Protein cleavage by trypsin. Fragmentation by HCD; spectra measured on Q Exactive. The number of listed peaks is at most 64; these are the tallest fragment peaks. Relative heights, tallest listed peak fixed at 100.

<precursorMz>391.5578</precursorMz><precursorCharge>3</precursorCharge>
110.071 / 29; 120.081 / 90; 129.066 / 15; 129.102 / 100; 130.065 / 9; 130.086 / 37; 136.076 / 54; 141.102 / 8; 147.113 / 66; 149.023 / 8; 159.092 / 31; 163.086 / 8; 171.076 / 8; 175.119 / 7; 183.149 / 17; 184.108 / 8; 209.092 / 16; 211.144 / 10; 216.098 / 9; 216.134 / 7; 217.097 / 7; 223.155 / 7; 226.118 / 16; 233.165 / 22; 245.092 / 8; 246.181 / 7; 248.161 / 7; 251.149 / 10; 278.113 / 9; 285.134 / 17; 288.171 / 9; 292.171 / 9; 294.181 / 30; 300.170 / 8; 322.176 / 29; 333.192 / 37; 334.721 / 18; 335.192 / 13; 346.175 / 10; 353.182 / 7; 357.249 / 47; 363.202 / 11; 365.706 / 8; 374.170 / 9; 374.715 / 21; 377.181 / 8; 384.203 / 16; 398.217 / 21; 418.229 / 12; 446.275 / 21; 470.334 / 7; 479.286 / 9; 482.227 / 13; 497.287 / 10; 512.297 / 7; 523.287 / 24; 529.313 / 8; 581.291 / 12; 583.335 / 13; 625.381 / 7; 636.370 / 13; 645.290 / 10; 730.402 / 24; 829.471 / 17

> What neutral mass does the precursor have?
Subtract 1.00728 from the m/z and multiply the result by 3: 1171.652 Da.

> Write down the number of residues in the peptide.
It contains 9 residues.

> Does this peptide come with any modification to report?
No.

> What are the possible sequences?
TNKVFHIWK
Confidence: 0.99

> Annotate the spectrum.
110.07 immonium H
120.08 immonium F
129.10 y1-18
130.09 y1-17
147.11 y1
159.09 immonium W
216.10 b2
292.17 y4^2+
333.19 y2
365.71 y5^2+
384.20 VFH internal
398.22 FHI internal
446.28 y3
479.29 y7^2+
497.29 VFHI internal
512.30 KVFH internal
583.34 y4
730.40 y5
829.47 y6

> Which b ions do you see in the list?
b2.